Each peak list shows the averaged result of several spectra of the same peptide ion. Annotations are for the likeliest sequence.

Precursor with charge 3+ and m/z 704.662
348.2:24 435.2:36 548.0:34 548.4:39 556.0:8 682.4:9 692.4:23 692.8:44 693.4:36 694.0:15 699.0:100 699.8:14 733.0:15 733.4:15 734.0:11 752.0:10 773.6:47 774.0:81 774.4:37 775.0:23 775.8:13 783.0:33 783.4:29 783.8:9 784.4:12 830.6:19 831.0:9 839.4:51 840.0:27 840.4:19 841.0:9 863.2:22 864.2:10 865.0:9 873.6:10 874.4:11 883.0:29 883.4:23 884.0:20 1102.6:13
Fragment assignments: y3+ = 348.2; y4+ = 435.2; y5+ = 548.4; precursor-H2O+++ = 699.0; b14++ = 733.4; b15-H2O++ = 774.0; b15++ = 783.0; b16-H2O++ = 830.6; b16++ = 839.4; y8+ = 863.2; y8+ M+1 = 864.2; b17++ = 883.0; b11+ = 1102.6
Peptide: TEALSNNAGEDFDTVLSSNK
Posterior probability: 0.90
Molecular formula: C87H138N24O37; Calculated mass: 2110.9655 Da; Intensity explained: 47%; Backbone bonds with an ion: 6 of 19

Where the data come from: The sample was obtained from Danio rerio. Fragmented by CID. Fragment masses are of low resolution, good to about 0.5 m/z.